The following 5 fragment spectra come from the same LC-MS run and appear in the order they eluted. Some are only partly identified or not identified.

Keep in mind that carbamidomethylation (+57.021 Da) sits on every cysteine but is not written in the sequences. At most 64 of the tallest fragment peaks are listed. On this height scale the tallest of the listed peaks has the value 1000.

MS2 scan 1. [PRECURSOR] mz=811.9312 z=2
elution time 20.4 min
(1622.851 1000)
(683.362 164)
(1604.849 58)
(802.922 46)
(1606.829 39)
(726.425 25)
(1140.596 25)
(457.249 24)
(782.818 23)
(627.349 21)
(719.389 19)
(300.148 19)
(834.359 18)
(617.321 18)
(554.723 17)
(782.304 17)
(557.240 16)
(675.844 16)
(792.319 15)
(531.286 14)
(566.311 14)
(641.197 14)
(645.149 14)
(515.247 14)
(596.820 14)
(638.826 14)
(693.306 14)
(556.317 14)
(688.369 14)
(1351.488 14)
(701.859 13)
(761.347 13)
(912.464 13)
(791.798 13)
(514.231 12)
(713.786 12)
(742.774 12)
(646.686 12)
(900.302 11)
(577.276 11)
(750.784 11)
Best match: EKPQEGEVVAVGPGAR
Probability correct: 90%
Other contenders: nothing close
Calculated monoisotopic mass: 1621.8424 Da
Bonds covered: 6 of 15
Protein match: Co-chaperonin GroES (groES, B8H164)
Position in protein: 33-48
Protein's organism: Caulobacter vibrioides
Order not fixed by the main ion series: E1-K2, P3-Q4, E5-V8, G12-R16
Peak assignments: 1622.851 (parent) | 683.362 (y14^2) | 802.922 (parent-H2O^2) | 726.425 (y8) | 1140.596 (y12) | 457.249 (y5) | 627.349 (y7) | 556.317 (y6)

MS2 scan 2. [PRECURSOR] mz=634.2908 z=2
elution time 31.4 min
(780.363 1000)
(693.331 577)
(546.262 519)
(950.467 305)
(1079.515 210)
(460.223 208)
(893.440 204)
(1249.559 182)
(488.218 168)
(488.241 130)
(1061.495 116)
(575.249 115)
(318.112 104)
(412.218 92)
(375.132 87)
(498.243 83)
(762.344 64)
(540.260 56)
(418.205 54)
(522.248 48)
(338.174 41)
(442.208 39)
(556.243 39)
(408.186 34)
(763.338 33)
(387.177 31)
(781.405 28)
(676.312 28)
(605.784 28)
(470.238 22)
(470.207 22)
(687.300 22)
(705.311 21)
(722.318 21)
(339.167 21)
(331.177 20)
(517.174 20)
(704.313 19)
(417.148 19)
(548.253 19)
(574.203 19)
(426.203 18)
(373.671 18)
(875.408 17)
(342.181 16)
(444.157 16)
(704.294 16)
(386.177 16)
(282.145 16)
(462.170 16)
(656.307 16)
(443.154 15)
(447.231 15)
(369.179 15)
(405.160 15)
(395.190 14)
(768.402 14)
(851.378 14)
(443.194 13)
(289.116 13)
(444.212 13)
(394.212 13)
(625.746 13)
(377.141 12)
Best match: GMEGLSFGANER
Probability correct: 99%
Other contenders: nothing close
Calculated monoisotopic mass: 1266.5663 Da
Bonds covered: 8 of 11
Protein match: Acyl-CoA dehydrogenase, short-chain specific (CCNA_01412, A0A0H3C6G8)
Position in protein: 189-200
Protein's organism: Caulobacter vibrioides
Order not fixed by the main ion series: G8-A9, N10-R12
Peak assignments: 780.363 (y7) | 693.331 (y6) | 546.262 (y5) | 950.467 (y9) | 1079.515 (y10) | 460.223 (a5) | 893.440 (y8) | 488.218 (b5) | 1061.495 (y10-H2O) | 575.249 (b6) | 318.112 (b3) | 375.132 (b4) | 762.344 (y7-H2O) | 540.260 (y10^2) | 418.205 (y3) | 763.338 (y7-NH3) | 676.312 (y6-NH3) | 605.784 (y11^2) | 470.207 (b5-H2O) | 722.318 (b7) | 704.313 (b7-H2O) | 447.231 (y8^2)

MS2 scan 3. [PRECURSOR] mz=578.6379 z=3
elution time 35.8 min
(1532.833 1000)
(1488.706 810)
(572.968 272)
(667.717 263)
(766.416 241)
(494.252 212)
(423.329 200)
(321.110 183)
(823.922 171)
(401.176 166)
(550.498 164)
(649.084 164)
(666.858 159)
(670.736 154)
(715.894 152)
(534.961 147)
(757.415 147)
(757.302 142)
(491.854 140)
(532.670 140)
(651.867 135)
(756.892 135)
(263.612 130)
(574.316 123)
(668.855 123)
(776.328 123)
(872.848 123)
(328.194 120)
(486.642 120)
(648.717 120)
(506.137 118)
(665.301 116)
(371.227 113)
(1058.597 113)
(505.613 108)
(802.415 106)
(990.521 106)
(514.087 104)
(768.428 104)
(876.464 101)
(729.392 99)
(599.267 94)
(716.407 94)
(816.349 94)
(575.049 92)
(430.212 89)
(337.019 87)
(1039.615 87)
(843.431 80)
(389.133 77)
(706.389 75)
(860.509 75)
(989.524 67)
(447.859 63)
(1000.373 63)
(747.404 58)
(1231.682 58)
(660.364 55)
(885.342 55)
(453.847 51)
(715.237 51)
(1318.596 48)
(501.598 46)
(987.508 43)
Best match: SDTEALKELESDLKR
Probability correct: 90%
Other contenders: nothing close
Calculated monoisotopic mass: 1732.8843 Da
Bonds covered: 6 of 14
Protein match: ATP-dependent clp protease ATP-binding subunit ClpA (clpA, A0A0H3C9D6)
Position in protein: 456-470
Protein's organism: Caulobacter vibrioides
Order not fixed by the main ion series: E4-K7, E8-L9, E10-D12, L13-R15
Peak assignments: 766.416 (y13^2) | 494.252 (b9^2) | 823.922 (y14^2) | 715.894 (y12^2) | 757.415 (y13-H2O^2) | 729.392 (y6-H2O) | 599.267 (b6-H2O) | 989.524 (y8) | 747.404 (y6) | 1318.596 (b12)

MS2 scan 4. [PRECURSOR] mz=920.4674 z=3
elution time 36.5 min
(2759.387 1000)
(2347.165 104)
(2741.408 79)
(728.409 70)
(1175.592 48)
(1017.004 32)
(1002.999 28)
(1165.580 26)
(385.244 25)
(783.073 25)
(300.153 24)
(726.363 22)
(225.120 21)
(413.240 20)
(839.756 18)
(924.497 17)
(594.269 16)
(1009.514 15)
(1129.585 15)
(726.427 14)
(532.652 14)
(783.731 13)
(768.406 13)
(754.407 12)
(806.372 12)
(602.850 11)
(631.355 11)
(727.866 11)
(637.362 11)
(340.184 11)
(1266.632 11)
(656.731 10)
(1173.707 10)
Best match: ELGIPDDKLNVNGGACALGHPIGASGAR
Probability correct: 60%
Other contenders: something else - 40%
Peak assignments: 2759.387 (parent) | 2347.165 (y24) | 728.409 (y8) | 1165.580 (y24-NH3^2) | 385.244 (a4) | 300.153 (b3) | 726.363 (y16^2) | 225.120 (b2-H2O) | 413.240 (b4) | 839.756 (y26^3) | 631.355 (y7) | 1266.632 (y13)

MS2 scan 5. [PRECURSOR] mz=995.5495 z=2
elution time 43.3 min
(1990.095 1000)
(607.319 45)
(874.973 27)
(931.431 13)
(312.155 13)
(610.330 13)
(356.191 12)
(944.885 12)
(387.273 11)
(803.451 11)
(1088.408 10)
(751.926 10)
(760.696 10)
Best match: LQVEHPVTEAITGIDLVR
Probability correct: 60%
Other contenders: something else - 40%
Peak assignments: 1990.095 (parent) | 607.319 (b5) | 874.973 (y16^2) | 387.273 (y3) | 803.451 (b7) | 751.926 (y14-H2O^2)

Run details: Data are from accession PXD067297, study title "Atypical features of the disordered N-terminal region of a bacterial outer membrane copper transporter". The sample was prepared from Caulobacter vibrioides NA1000. Digestion protease: trypsin. Source instrument: timsTOF Pro.